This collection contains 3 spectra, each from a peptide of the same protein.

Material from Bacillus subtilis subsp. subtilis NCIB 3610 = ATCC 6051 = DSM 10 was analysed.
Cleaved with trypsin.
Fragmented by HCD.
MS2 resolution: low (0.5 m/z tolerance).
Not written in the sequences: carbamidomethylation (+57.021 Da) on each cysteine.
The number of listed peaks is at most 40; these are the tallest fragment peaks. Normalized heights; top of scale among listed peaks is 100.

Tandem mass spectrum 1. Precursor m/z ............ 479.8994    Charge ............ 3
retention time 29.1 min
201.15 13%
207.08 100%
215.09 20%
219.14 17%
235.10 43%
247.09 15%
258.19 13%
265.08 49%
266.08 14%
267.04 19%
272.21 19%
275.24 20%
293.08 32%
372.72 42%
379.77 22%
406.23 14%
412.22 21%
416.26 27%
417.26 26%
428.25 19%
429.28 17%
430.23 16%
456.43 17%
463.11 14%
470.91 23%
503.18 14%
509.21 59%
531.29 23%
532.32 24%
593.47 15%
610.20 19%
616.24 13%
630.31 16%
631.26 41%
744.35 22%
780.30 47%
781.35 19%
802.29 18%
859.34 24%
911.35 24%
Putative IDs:
1. AYEYMGLTPHQK: very strong, 99%
Matched peaks:
mz,ion
275.24,y2
412.22,y3
509.21,y4
610.20,y5
780.30,y7
911.35,y8
235.10,b2
207.08,a2
781.35,y7 isotope

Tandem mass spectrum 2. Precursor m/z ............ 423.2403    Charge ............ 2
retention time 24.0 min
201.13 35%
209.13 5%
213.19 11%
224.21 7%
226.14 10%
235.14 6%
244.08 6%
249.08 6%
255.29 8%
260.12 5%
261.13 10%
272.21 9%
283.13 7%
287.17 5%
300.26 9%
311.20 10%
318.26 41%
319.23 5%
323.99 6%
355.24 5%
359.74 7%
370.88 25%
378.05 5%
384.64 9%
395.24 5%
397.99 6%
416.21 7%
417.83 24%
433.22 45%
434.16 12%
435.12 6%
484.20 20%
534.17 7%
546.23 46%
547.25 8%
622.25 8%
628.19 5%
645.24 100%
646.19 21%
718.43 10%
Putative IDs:
1. SIVLDGNK: very strong, 99%
Matched peaks:
mz,ion
261.13,y2
318.26,y3
433.22,y4
546.23,y5
645.24,y6
201.13,b2
300.26,b3
244.08,y2-NH3
416.21,y4-NH3
370.88,y7-H2O++
395.24,b4-H2O
272.21,a3
434.16,y4 isotope
547.25,y5 isotope
646.19,y6 isotope

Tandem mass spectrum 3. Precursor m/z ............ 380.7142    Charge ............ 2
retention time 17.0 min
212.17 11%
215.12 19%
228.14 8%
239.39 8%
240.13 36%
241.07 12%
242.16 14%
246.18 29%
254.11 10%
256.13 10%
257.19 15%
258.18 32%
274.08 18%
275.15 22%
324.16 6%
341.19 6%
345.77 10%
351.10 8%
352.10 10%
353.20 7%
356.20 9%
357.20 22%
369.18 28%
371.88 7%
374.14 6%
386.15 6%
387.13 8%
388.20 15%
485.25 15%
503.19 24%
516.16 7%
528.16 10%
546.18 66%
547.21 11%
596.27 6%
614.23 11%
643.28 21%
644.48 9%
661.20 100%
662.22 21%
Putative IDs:
1. VDGTLQK: very strong, 99%
Matched peaks:
mz,ion
275.15,y2
388.20,y3
546.18,y5
661.20,y6
215.12,b2
614.23,b6
257.19,y2-H2O
258.18,y2-NH3
643.28,y6-H2O
254.11,b3-H2O
596.27,b6-H2O
371.88,parent-H2O++
547.21,y5 isotope
662.22,y6 isotope

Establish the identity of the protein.
3-isopropylmalate dehydratase large subunit (leuC, P80858).

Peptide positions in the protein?
VDGTLQK (170-176), SIVLDGNK (276-283), AYEYMGLTPHQK (322-333).

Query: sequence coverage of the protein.
Coverage: 27 of 472 residues, 6%.